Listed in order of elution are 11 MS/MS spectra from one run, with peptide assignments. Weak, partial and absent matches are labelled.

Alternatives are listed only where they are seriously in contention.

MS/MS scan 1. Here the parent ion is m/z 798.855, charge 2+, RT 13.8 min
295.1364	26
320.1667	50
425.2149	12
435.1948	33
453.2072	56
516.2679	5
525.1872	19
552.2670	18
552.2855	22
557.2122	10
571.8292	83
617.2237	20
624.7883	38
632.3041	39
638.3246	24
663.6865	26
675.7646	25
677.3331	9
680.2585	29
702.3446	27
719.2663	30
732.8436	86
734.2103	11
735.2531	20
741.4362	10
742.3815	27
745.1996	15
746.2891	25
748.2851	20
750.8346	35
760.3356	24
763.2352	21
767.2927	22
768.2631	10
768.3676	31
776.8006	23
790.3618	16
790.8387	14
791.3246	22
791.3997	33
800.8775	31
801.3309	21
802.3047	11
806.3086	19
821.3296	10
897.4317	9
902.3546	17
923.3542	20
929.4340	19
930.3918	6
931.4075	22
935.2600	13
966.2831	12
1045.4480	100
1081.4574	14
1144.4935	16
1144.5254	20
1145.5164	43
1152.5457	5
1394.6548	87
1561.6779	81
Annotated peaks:
516.27 y4
931.41 y8
1045.45 y9
1144.53 y10
1394.65 y12
453.21 b4
552.29 b5
1081.46 b10
435.19 b4-H2O
425.21 a4
790.36 parent-NH3++
Top hit: SDHIVNDDGQGHFR (90%)
Modified residues: none
Intensity explained: 24%
Measured neutral mass: 1595.695 Da

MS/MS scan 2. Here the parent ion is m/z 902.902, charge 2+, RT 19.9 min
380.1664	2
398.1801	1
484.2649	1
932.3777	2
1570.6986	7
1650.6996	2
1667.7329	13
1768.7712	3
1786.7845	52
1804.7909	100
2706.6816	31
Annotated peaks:
932.38 y7
1570.70 y12
1667.73 y13
398.18 b3
1650.70 y13-NH3
380.17 b3-H2O
1804.79 parent
Top hit: HPYLFSQC(cam)QATHC(cam)R (90%)
Modified residues: carbamidomethylation on C8 and carbamidomethylation on C13
Intensity explained: 60%
Measured neutral mass: 1803.789 Da

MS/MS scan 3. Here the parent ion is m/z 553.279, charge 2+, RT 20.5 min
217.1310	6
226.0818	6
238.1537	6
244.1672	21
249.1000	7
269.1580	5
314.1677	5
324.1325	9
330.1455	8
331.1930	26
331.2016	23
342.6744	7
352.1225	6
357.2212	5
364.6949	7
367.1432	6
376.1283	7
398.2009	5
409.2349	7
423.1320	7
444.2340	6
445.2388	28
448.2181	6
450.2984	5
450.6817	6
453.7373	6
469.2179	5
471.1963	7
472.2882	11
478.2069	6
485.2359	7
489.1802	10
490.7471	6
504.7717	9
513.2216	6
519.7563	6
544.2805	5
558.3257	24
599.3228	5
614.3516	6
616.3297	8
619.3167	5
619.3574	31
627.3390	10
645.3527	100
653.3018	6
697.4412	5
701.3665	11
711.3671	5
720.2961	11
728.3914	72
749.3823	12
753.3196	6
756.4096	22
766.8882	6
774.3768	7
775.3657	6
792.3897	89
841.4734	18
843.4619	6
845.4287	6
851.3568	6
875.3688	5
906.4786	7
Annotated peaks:
244.17 y2
331.20 y3
445.24 y4
558.33 y5
645.35 y6
792.39 y7
314.17 b3
775.37 b7
627.34 y6-H2O
728.39 y7-CH4SO
774.38 y7-H2O
841.47 y8-CH4SO
444.23 y8-H2O++
711.37 b7-CH4SO
544.28 parent-H2O++
Top hit: EAIM(ox)SINSPK (99%)
Modified residues: oxidation on M4
Intensity explained: 52%
Measured neutral mass: 1104.543 Da

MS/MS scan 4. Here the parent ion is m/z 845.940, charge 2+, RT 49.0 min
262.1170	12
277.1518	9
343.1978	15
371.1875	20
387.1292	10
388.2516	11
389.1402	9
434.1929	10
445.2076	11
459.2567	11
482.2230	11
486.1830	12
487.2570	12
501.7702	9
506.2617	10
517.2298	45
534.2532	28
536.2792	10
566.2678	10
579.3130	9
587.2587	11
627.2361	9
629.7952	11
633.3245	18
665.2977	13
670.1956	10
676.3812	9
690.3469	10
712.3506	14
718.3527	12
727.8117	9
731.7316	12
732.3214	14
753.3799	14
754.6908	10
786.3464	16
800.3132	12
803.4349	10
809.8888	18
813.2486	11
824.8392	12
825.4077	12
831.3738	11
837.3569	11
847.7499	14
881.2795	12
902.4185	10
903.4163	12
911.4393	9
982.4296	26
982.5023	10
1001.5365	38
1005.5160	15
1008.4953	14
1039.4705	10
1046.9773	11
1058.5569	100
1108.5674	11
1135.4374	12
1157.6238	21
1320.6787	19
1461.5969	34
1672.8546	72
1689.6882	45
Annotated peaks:
803.43 y7
1001.54 y9
1058.56 y10
1157.62 y11
579.31 y11++
1320.68 y12
371.19 b3
534.25 b4
633.32 b5
690.35 b6
517.23 b4-NH3
343.20 a3
506.26 a4
Top hit: QELYVGPTQTSVNVR (90%)
Modified residues: none
Intensity explained: 32%
Measured neutral mass: 1689.865 Da

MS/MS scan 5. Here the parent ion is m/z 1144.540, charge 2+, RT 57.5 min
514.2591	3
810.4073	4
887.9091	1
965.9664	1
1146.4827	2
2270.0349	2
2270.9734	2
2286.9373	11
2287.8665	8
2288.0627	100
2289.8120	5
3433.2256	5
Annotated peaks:
887.91 y16++
965.97 y18++
514.26 b5
810.41 b8
Top hit: TQQGVPAQPSNFEAEAELDTR (60%); anything else (40%)
Measured neutral mass: 2287.065 Da

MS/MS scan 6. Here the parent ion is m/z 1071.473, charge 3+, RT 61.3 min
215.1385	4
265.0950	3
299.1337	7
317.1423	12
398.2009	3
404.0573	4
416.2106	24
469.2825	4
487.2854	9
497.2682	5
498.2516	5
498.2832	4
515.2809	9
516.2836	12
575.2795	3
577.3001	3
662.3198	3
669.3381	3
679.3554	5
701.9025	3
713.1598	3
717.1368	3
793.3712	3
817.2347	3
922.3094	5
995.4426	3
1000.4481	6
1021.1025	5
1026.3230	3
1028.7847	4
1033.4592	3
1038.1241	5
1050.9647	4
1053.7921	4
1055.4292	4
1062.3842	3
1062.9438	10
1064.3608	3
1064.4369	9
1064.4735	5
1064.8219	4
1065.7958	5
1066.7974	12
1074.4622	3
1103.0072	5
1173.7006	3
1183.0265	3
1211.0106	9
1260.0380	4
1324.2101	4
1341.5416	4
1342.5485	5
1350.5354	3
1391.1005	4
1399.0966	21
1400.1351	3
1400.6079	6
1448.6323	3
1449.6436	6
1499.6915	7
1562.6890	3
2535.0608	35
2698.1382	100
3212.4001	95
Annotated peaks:
2535.06 y22
2698.14 y23
1399.10 y24++
1448.63 y25++
317.14 b3
416.21 b4
515.28 b5
793.37 b7
299.13 b3-H2O
398.20 b4-H2O
497.27 b5-H2O
498.25 b5-NH3
487.29 a5
1065.80 parent-NH3+++
3212.40 parent
Top hit: TNTVVYDGC(cam)TGSYTC(cam)MAWYQQKPGEAPK (60%); anything else (40%)
Measured neutral mass: 3211.397 Da

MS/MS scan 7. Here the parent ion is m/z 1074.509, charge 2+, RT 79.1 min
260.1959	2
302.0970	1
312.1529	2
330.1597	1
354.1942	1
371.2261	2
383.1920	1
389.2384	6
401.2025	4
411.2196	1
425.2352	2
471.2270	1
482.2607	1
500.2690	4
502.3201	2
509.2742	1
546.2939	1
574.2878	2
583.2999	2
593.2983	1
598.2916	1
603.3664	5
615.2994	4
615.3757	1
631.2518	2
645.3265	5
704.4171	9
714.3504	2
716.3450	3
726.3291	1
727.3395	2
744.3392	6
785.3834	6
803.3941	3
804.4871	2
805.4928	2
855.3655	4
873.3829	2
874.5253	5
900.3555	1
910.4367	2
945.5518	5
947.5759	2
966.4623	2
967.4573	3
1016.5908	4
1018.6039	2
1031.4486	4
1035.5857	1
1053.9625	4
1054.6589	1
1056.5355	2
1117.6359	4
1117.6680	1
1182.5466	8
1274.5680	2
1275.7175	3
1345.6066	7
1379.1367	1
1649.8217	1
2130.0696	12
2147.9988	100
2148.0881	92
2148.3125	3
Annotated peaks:
509.27 y4
1182.55 y9
1345.61 y10
330.16 b3
574.29 b5
645.33 b6
803.39 b8
966.46 b9
312.15 b3-H2O
425.24 b4-H2O
714.35 b7-H2O
785.38 b8-H2O
546.29 a5
2148.00 parent
Top hit: DITLMASAYPEFHYQSFK (90%)
Modified residues: none
Intensity explained: 38%
Measured neutral mass: 2147.003 Da
Another precursor seems to contribute: ATLDVDEEGTTAAAVTTIEIK [z=2] - y2 260.20, y3 389.24, b4 401.20, b5 500.27, y4 502.32, y5 603.37, b6 615.30, y6 704.42, b7 744.34, b8 873.38, y8 874.53, y9 945.55, y10 1016.59, b10 1031.45, y11 1117.64, b13 1274.57, y13 1275.72

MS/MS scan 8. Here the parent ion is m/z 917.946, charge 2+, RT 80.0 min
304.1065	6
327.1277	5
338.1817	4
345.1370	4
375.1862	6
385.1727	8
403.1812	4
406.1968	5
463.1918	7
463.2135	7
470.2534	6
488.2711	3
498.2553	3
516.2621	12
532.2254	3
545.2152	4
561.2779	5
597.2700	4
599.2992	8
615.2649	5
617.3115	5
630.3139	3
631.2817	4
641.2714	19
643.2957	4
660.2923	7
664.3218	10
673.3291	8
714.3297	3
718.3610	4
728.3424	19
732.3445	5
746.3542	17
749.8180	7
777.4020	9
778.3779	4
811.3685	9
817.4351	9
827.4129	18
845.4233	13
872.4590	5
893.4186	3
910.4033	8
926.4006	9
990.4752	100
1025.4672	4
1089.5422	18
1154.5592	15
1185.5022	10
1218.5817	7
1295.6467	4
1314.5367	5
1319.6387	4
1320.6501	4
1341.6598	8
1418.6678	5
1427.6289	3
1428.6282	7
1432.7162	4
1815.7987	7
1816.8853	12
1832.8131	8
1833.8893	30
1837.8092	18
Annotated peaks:
561.28 y4
893.42 y7
990.48 y8
1089.54 y9
1218.58 y10
1319.64 y11
1432.72 y12
403.18 b4
516.26 b5
617.31 b6
746.35 b7
845.42 b8
385.17 b4-H2O
498.26 b5-H2O
599.30 b6-H2O
728.34 b7-H2O
827.41 b8-H2O
375.19 a4
488.27 a5
718.36 a7
1320.65 y11 isotope
Top hit: TDSVLTEVPGFQWEAR (90%)
Modified residues: none
Intensity explained: 45%
Measured neutral mass: 1833.877 Da

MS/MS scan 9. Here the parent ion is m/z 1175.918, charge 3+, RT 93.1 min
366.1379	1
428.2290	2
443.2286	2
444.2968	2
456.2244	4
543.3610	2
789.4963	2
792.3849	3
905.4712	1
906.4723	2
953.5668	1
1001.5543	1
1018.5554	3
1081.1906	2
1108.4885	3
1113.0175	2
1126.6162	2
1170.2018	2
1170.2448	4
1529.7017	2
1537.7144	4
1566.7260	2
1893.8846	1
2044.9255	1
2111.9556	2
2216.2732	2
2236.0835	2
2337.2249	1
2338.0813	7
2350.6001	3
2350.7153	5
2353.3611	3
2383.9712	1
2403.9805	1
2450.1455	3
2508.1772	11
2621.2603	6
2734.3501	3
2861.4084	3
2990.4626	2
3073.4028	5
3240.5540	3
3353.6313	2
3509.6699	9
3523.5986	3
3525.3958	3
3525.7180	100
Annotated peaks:
1566.73 y13
2338.08 y20
2508.18 y22
2621.26 y23
2734.35 y24
2990.46 y26
3240.55 y28
3353.63 y29
792.38 b7
905.47 b8
1018.56 b9
1170.24 parent-NH3+++
3525.72 parent
Top hit: TAISYQQLLGLNLESEQADC(cam)AYFIDGHTVLR (90%)
Modified residues: carbamidomethylation on C20
Intensity explained: 64%
Measured neutral mass: 3524.732 Da

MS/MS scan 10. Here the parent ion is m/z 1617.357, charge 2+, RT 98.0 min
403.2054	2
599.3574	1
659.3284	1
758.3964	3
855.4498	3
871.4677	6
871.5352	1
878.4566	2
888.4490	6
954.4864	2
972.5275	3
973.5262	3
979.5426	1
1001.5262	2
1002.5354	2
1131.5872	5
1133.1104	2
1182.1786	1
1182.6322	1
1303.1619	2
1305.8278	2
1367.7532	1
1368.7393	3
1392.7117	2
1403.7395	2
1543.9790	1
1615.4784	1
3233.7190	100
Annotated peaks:
888.45 y8
1001.53 y9
1131.59 y21++
659.33 b6
758.40 b7
871.47 b8
972.53 b9
1367.75 b13
3233.72 parent
1002.54 y9 isotope
Top hit: VSELTEVLTPGQLPLLEDINALPADETLSR (60%); anything else (40%)
Measured neutral mass: 3232.699 Da

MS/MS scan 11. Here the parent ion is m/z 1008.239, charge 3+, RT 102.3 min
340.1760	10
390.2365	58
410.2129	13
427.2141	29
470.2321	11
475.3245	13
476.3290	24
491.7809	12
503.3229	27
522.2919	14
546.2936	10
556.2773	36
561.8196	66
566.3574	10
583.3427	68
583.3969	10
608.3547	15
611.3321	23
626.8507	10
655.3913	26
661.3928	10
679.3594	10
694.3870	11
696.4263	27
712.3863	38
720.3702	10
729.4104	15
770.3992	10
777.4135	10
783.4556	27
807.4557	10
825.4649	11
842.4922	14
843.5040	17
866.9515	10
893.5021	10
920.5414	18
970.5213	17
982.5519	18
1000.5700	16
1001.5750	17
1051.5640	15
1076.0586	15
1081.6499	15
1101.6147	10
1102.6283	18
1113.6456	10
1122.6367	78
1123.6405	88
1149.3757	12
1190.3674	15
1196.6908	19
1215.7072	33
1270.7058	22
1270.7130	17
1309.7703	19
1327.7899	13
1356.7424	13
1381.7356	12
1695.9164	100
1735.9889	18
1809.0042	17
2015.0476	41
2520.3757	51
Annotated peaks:
583.34 y5
1356.74 y12
1695.92 y15
1809.00 y16
2520.38 y23
390.24 b3
503.32 b4
729.41 b6
842.49 b7
1000.57 b9
1113.65 b10
1327.79 b12
626.85 y11-NH3++
982.55 b9-H2O
1196.69 b11-H2O
1309.77 b12-H2O
1735.99 b16-H2O
475.32 a4
427.21 internal-PEIS
1001.58 b9 isotope
Top hit: IIYLPEISAITLPEISLPEISFPEIPK (90%)
Modified residues: none
Intensity explained: 37%
Measured neutral mass: 3021.695 Da

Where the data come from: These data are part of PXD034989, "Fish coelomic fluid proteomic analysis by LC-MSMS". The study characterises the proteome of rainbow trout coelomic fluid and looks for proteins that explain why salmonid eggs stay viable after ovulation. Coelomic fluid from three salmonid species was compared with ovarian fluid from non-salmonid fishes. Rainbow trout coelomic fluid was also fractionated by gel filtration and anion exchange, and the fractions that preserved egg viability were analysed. Proteins were digested with trypsin. Spectrometer: timsTOF Pro.